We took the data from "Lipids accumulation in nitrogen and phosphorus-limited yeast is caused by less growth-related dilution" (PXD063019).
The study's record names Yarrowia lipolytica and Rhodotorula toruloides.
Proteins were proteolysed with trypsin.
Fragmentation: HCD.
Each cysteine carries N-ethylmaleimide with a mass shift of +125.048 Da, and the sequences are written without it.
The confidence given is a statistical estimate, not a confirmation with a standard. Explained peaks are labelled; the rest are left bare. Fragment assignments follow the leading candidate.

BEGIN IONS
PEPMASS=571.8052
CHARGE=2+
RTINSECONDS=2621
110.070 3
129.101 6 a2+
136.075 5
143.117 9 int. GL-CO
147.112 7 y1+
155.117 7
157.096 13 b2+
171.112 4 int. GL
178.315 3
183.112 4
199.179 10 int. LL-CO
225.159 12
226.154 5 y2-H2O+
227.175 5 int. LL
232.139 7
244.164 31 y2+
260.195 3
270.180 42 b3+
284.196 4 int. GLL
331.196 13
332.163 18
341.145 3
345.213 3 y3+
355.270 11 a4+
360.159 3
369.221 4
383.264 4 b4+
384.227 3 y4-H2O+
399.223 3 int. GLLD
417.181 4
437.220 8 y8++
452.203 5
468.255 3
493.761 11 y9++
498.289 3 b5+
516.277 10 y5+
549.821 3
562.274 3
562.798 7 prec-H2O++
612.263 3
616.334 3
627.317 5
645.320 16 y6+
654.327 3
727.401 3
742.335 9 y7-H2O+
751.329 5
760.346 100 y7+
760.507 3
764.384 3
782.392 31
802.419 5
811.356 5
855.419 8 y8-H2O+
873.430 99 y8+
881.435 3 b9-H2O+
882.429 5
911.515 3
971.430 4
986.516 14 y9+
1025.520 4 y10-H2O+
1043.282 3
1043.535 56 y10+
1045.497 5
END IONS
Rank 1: VGLLDENGTPK
Confidence: 99%
Molecular formula: C49H83N13O18
Matched intensity: 73%
Bonds covered: 9 of 10
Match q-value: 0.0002
Precursor neutral mass: 1141.596 Da
Order not fixed by the main ion series: N7-G8